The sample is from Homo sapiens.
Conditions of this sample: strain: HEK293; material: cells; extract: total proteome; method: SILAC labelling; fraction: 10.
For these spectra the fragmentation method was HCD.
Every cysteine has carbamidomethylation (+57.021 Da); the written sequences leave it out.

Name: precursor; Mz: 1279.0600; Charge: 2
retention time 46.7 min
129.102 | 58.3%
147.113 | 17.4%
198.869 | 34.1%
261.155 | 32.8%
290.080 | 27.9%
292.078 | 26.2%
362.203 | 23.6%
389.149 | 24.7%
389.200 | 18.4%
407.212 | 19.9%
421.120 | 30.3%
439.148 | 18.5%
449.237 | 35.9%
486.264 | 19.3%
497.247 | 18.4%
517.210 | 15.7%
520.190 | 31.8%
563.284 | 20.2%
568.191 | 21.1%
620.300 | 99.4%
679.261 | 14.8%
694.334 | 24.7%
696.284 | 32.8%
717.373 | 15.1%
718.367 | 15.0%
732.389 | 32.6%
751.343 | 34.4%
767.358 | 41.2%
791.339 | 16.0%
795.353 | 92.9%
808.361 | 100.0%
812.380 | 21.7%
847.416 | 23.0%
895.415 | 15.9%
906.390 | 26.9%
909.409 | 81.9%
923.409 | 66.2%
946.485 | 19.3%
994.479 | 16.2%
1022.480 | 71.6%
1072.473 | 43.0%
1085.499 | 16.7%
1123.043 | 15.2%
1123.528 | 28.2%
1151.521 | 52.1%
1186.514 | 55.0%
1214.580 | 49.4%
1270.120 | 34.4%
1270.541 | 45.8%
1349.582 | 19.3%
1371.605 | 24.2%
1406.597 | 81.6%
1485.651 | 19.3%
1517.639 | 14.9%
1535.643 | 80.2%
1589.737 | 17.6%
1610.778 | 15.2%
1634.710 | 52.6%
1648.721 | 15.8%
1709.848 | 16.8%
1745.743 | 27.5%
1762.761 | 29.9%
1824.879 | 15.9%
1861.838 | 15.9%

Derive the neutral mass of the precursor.
2556.105 Da. Working: subtract the proton mass 1.00728 from the m/z, then multiply by 2.

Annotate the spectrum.
808.361 = y8+; 620.300 = y6+; 795.353 = b6+; 909.409 = y9+; 1406.597 = y13+; 1535.643 = y14+; 1022.480 = b8+; 923.409 = b7+; 129.102 = y1-H2O+; 1186.514 = y11+; 1634.710 = y15+; 1151.521 = b9+; 1270.541 = parent-NH3++; 1072.473 = y10+; 767.358 = a6+; 449.237 = y4+; 751.343 = y7+; 696.284 = b5+; 261.155 = y2+; 520.190 = internal MCEV; 421.120 = internal MCE; 1762.761 = y16+; 1123.528 = a9+; 290.080 = internal CE; 1745.743 = y16-NH3+; 906.390 = b7-NH3+; 292.078 = internal MC; 389.149 = internal CEV; 1371.605 = b11+; 362.203 = y3+; 568.191 = internal FMCE; 563.284 = y5+; 407.212 = b3+; 1485.651 = b12+; 1349.582 = y12+; 439.148 = internal FMC; 389.200 = b3-H2O+; 147.113 = y1+; 994.479 = a8+; 791.339 = y8-NH3+; 1861.838 = y17+; 895.415 = a7+; 1648.721 = b13+; 517.210 = internal CEVQ; 1517.639 = y14-H2O+; 679.261 = b5-NH3+

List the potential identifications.
KFMCEVQVEGYNYTGMGNSTNK
Certainty: 99%
Other possibilities: none